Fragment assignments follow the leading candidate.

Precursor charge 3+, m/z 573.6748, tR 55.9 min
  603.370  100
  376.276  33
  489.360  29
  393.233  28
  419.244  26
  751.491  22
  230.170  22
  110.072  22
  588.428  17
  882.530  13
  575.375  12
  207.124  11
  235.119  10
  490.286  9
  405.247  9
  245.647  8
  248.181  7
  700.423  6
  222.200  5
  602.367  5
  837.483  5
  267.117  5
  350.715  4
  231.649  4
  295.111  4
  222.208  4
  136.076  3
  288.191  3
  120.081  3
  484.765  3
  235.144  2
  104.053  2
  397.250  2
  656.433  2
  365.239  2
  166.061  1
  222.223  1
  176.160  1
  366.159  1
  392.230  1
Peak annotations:
- 376.276: y1
- 489.360: y2
- 588.428: y3
- 751.491: y4
- 882.530: y5
- 393.233: b1
- 490.286: b2
- 603.370: b3
- 700.423: b4
- 837.483: b5
- 419.244: b5++
- 484.765: b6++
- 365.239: a1
- 575.375: a3
- 207.124: int(PH-CO)
- 235.119: int(PH)
- 267.117: int(MY-CO)
- 295.111: int(MY)
- 366.159: int(PHM)
- 104.053: M immonium
- 110.072: H immonium
- 136.076: Y immonium
- 230.170: intact tag
Suggested sequence: (tmt)-YPLPHMYVIK(tmt), near certain
Mods: a TMT 6/10/11-plex tag on the N-terminus and a TMT 6/10/11-plex tag on K10 | Calculated monoisotopic mass: 1717.9995 Da | Precursor error: +1.8 ppm | Share of listed intensity explained: 86% | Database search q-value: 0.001 | Taxon: Mus musculus | Peptide ends: one end was not made by the enzyme | Order taken from the database: none

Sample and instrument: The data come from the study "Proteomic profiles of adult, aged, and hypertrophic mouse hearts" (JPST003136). Taxon: Mus musculus. Sample details: strain: C57BL/6J; material: heart left ventricle. The peptides come from proteins digested with trypsin. Run on Q Exactive, fragmented with HCD.